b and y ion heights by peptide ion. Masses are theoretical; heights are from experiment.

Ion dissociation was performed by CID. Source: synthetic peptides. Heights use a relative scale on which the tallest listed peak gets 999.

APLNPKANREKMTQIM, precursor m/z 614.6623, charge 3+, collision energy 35
263.142 126 y2
282.181 39 b3
311.190 12 b6 2+
376.196 5 y6 2+
391.201 12 y3
396.224 201 b4
481.780 73 b9 2+
492.249 41 y4
493.277 27 b5
546.301 60 b10 2+
575.789 63 y9 2+
621.372 14 b6
623.289 20 y5
675.355 91 y11 2+
675.869 91 b12 2+
692.409 48 b7
723.881 722 y12 2+
726.393 65 b13 2+
751.384 26 y6
780.903 602 y13 2+
790.422 999 b14 2+
806.452 57 b8
837.445 601 y14 2+
846.964 761 b15 2+
880.427 11 y7
885.971 107 y15 2+
962.553 11 b9
1036.528 1 y8
1091.596 3 b10
1150.571 4 y9
1219.691 3 b11
1221.608 7 y10
1350.731 1 b12
1446.756 1 y12

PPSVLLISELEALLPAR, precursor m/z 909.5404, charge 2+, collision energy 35
282.145 35 b3
343.209 282 y3
381.213 140 b4
456.293 244 y4
494.297 234 b5
506.295 3 y9 2+
569.377 114 y5
606.353 12 y11 2+
607.381 311 b6
640.414 331 y6
662.895 4 y12 2+
719.437 6 y13 2+
720.465 363 b7
769.457 236 y7
807.497 89 b8
812.488 39 y15 2+
861.014 13 y16 2+
882.541 327 y8
936.540 80 b9
1011.583 234 y9
1049.624 86 b10
1098.615 999 y10
1178.667 130 b11
1211.699 659 y11
1249.704 91 b12
1324.783 409 y12
1362.788 209 b13
1437.868 200 y13
1475.872 174 b14
1536.936 41 y14
1572.925 1 b15
1623.968 60 y15
1643.962 11 b16
1721.021 23 y16

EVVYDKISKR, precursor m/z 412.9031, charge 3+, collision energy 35
175.119 15 y1
195.627 18 y3 2+
229.118 57 b2
252.169 20 y4 2+
303.214 11 y2
316.216 603 y5 2+
328.187 10 b3
367.690 2 b6 2+
373.730 239 y6 2+
390.246 84 y3
424.232 1 b7 2+
455.261 999 y7 2+
491.250 1 b4
503.330 18 y4
504.795 962 y8 2+
531.795 15 b9 2+
554.330 18 y9 2+
606.277 10 b5
631.425 2 y5
734.372 2 b6
909.515 1 y7
934.488 1 b8

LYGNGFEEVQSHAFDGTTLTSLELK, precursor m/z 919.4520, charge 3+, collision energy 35
260.197 12 y2
277.155 62 b2
295.181 2 y5 2+
334.176 27 b3
389.239 58 y3
402.247 2 y7 2+
448.219 48 b4
502.324 43 y4
503.295 18 y9 2+
505.241 51 b5
589.319 155 y11 2+
589.356 155 y5
652.309 45 b6
662.853 6 y12 2+
681.310 26 b12 2+
690.403 281 y6
698.372 20 y13 2+
716.828 68 b13 2+
766.901 70 y14 2+
781.352 83 b7
790.362 91 b14 2+
803.487 229 y7
810.417 282 y15 2+
847.876 310 b15 2+
874.447 380 y16 2+
876.387 223 b16 2+
904.535 253 y8
910.394 80 b8
977.434 23 b18 2+
988.502 385 y18 2+
1005.583 96 y9
1009.463 64 b9
1053.023 999 y19 2+
1062.604 371 y10
1084.500 38 b20 2+
1126.558 422 y20 2+
1137.521 69 b10
1155.068 861 y21 2+
1177.631 261 y11
1184.558 65 b22 2+
1224.553 39 b11
1249.079 75 b23 2+
1305.622 42 b24 2+
1322.132 208 y24 2+
1324.699 160 y12
1361.612 23 b12
1395.737 92 y13
1432.649 3 b13
1532.796 20 y14
1579.718 8 b14
1619.828 31 y15
1694.745 13 b15
1747.886 12 y16
1852.814 2 b17
1975.997 2 y18

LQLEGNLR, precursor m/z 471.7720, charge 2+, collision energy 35
175.119 12 y1
242.150 443 b2
288.203 15 y2
294.659 1 y5 2+
351.201 10 y6 2+
355.234 114 b3
402.246 11 y3
415.230 58 y7 2+
459.267 140 y4
484.277 31 b4
541.298 4 b5
588.310 271 y5
655.341 3 b6
701.394 999 y6
768.425 7 b7
829.453 9 y7

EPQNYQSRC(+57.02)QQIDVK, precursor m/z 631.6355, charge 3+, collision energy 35
181.108 10 y3 2+
227.103 15 b2
237.650 6 y4 2+
246.181 367 y2
301.679 30 y5 2+
355.161 9 b3
361.208 316 y3
365.708 17 y6 2+
445.724 80 y7 2+
469.204 19 b4
474.292 221 y4
502.233 128 b8 2+
523.774 300 y8 2+
567.290 873 y9 2+
582.249 56 b9 2+
602.351 287 y5
646.278 28 b10 2+
710.307 12 b11 2+
712.851 555 y11 2+
730.409 191 y6
760.326 50 b6
766.849 17 b12 2+
769.873 999 y12 2+
824.363 270 b13 2+
833.902 113 y13 2+
847.358 15 b7
873.897 60 b14 2+
882.428 16 y14 2+
890.440 229 y7
1003.459 7 b8
1046.541 6 y8
1133.573 22 y9
1163.490 2 b9

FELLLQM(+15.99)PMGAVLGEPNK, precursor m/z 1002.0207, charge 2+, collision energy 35
358.208 156 y3
390.202 79 b3
487.251 29 y4
503.286 66 b4
508.266 1 y10 2+
544.273 255 y5
616.370 87 b5
630.310 17 y12 2+
657.357 182 y6
694.339 28 y13 2+
744.429 99 b6
750.881 69 y14 2+
756.425 76 y7
807.423 93 y15 2+
827.462 120 y8
863.965 130 y16 2+
884.484 106 y9
891.464 352 b7
928.486 19 y17 2+
1015.524 20 y10
1112.577 999 y11
1119.558 56 b9
1176.579 33 b10
1247.616 55 b11
1259.612 478 y12
1346.685 103 b12
1387.671 405 y13
1459.769 289 b13
1500.755 242 y14
1516.790 41 b14
1613.839 34 y15
1645.833 390 b15
1742.886 3 b16

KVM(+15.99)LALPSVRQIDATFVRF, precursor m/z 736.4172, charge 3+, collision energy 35
211.132 5 y3 2+
228.171 16 b2
280.167 6 b5 2+
322.187 15 y2
335.190 3 y5 2+
375.206 15 b3
385.236 5 b7 2+
421.256 12 y3
428.222 5 y7 2+
478.286 12 b9 2+
488.290 30 b4
556.336 47 b10 2+
559.327 61 b5
568.324 25 y4
620.366 30 b11 2+
626.844 36 y10 2+
669.372 38 y5
672.411 188 b6
676.378 70 y11 2+
740.409 372 y6
768.420 999 y13 2+
769.464 251 b7
820.464 28 b15 2+
824.962 595 y14 2+
855.436 73 y7
856.496 42 b8
860.481 781 y15 2+
893.998 25 b16 2+
917.023 764 y16 2+
943.532 13 b17 2+
955.565 12 b9
968.520 34 y8
990.540 770 y17 2+
1021.583 18 b18 2+
1040.075 494 y18 2+
1096.579 51 y9
1111.666 9 b10
1239.724 1 b11
1252.680 1 y10
1467.835 1 b13
1535.833 1 y13
1538.872 1 b14

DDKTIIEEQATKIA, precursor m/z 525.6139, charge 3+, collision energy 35
166.121 1 y3 2+
180.082 1 b3 2+
203.139 67 y2
231.061 6 b2
252.163 2 y5 2+
287.148 1 b5 2+
316.192 19 y6 2+
331.234 31 y3
343.690 9 b6 2+
359.156 6 b3
380.714 27 y7 2+
408.211 34 b7 2+
432.282 91 y4
445.235 35 y8 2+
460.204 13 b4
472.732 150 b8 2+
501.777 24 y9 2+
503.319 108 y5
536.761 35 b9 2+
558.319 31 y10 2+
572.280 103 b10 2+
573.288 62 b5
608.843 6 y11 2+
622.804 45 b11 2+
631.377 33 y6
672.890 9 y12 2+
686.851 999 b12 2+
730.404 20 y13 2+
743.393 707 b13 2+
760.420 13 y7
815.415 139 b7
889.463 6 y8
944.457 40 b8
1002.547 1 y9
1072.516 7 b9
1115.631 1 y10
1143.553 6 b10
1216.678 1 y11
1244.600 26 b11
1372.695 1 b12

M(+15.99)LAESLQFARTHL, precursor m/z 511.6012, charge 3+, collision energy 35
185.608 1 y3 2+
261.127 134 b2
263.658 2 y4 2+
269.161 11 y2
299.177 5 y5 2+
332.164 78 b3
370.208 8 y3
372.711 39 y6 2+
436.741 58 y7 2+
461.206 26 b4
493.283 133 y8 2+
526.310 13 y4
536.799 131 y9 2+
548.238 9 b5
582.298 6 b10 2+
597.347 37 y5
601.320 527 y10 2+
632.821 11 b11 2+
636.838 999 y11 2+
661.323 18 b6
693.380 173 y12 2+
701.351 55 b12 2+
744.415 55 y6
789.381 11 b7
872.474 14 y7
936.450 2 b8
985.558 1 y8
1007.487 1 b9
1072.590 1 y9
1163.588 1 b10
1264.635 1 b11

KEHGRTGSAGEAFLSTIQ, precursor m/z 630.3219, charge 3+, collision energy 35
198.106 1 b3 2+
258.145 2 b2
260.160 16 y2
355.191 1 b6 2+
361.208 5 y3
395.204 1 b3
427.217 2 b8 2+
448.240 10 y4
452.225 1 b4
462.736 1 b9 2+
491.247 2 b10 2+
555.768 12 b11 2+
561.324 8 y5
591.286 9 b12 2+
664.821 30 b13 2+
708.393 4 y6
709.374 2 b6
719.370 2 y14 2+
721.363 57 b14 2+
747.881 2 y15 2+
764.879 45 b15 2+
779.430 3 y7
815.403 152 b16 2+
816.410 57 y16 2+
871.945 999 b17 2+
880.932 7 y17 2+
908.472 1 y8
924.465 1 b9
965.494 1 y9
981.486 1 b10
1036.531 1 y10
1110.529 1 b11
1123.563 1 y11
1180.584 1 y12
1281.632 1 y13
1328.634 1 b13
1494.755 1 y15